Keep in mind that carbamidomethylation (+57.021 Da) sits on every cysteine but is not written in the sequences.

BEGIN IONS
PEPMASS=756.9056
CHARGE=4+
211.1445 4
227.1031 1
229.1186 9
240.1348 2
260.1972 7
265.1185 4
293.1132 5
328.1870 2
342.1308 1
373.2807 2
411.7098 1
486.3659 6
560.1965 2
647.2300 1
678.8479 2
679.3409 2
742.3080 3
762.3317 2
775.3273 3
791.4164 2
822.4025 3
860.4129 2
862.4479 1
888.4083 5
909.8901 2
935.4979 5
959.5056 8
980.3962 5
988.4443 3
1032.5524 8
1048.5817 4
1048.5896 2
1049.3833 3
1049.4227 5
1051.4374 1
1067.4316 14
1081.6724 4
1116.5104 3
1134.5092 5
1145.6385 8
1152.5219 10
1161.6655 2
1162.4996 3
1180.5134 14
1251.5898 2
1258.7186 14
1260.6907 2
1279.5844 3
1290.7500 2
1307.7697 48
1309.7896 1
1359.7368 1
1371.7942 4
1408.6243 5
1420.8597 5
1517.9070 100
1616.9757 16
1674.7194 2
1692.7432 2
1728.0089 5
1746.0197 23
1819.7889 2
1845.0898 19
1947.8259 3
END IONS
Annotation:
260.20,y2 +IK
373.28,y3 +L
486.37,y4 +I
1081.67,y9
1307.77,y11 +PE
1420.86,y12 +L
1517.91,y13 +P
1616.98,y14 +V
1746.02,y15 +E
1845.09,y16 +V
293.11,b2 +YE
762.33,b6
980.40,b7 +W[Dioxidation]
1067.43,b8 +S
1180.51,b9 +I
1279.58,b10 +V
1408.62,b11 +E
1290.75,y11-NH3
1728.01,y15-H2O
1049.42,b8-H2O
1162.50,b9-H2O
265.12,a2
1152.52,a9
1251.59,a10
211.14,internal PL
227.10,internal PE
229.12,internal VE
328.19,internal VEV
342.13,internal PED
560.20,internal PEDW[Dioxidation]
647.23,internal PEDW[Dioxidation]S
ID: YEKPEDW[Dioxidation]SIVEVPLPELRPNDILIK, probability 0.90
Mods: dioxidation on W7
Molecular formula: C139H218N32O43
Precursor mass error: +2.6 ppm
Explained intensity: 75%
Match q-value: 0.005
Protein match: Enoyl reductase (ER) domain-containing protein (BJF96_g212, A0A2J8F1L9)
Observed mass: 3023.593 Da
Order not fixed by the main ion series: Y1-E2, K3-D6, P15-E16, L17-D21, I24-K25

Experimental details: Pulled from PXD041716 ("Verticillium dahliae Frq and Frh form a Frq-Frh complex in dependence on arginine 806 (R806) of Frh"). This one is from Verticillium dahliae JR2. The sample: strain: JR2; material: mycelium; medium: simulated xylem medium; time: 2 days; extract: GFP pull-down eluate. Proteins were proteolysed with trypsin. Recorded on Q Exactive HF. Peaks come from MaxQuant's processed lists, in which most multiply charged fragments are given as 1+.